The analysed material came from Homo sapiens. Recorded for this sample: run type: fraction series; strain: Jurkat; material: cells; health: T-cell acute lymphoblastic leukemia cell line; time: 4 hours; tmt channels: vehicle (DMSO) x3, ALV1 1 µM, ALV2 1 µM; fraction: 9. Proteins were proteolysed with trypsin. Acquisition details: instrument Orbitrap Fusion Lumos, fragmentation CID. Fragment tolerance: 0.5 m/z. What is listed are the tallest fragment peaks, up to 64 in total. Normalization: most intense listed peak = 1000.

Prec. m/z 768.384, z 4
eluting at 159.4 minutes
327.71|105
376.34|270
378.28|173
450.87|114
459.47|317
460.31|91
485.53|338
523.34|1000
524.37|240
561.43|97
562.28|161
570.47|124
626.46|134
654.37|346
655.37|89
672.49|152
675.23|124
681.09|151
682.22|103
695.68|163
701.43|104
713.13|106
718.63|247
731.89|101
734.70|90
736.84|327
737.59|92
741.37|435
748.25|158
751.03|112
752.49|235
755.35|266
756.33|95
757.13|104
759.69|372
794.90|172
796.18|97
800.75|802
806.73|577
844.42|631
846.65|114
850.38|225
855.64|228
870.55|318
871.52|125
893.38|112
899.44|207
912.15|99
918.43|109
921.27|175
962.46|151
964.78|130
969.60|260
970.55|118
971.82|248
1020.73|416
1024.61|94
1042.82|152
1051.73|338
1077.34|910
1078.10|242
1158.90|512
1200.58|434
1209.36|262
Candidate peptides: {"[TMT6plex]-AVLIDEVC[Carbamidomethyl]TMNDGPHSALYTMM[Oxidation]K[TMT6plex]": 0.95}
Elemental formula: C126[13C]8H218N30[15N]2O41S4
Calculated monoisotopic mass: 3069.5049 Da
Intensity explained: 50%
Protein match: Pumilio homolog 1 (PUM1, Q14671)
Organism: Homo sapiens
Order not fixed by the main ion series: A1-I4, D5-E6, N11-D12, G13-A17
Identified fragments:
m/z 376.34: y1
m/z 523.34: y2
m/z 654.37: y3
m/z 327.71: y3^2
m/z 755.35: y4
m/z 378.28: y4^2
m/z 918.43: y5
m/z 855.64: y13^2
m/z 921.27: y14^2
m/z 971.82: y15^2
m/z 1051.73: y16^2
m/z 734.70: y17^3
m/z 626.46: b4
m/z 870.55: b6
m/z 969.60: b7
m/z 796.18: b12^2
m/z 1020.73: b17^2
m/z 1077.34: b18^2
m/z 1158.90: b19^2
m/z 1209.36: b20^2
m/z 485.53: a3 or b7^2
m/z 741.37: y11^2 or b5
m/z 524.37: y2 isotope
m/z 655.37: y3 isotope
m/z 756.33: y4 isotope
m/z 871.52: b6 isotope
m/z 970.55: b7 isotope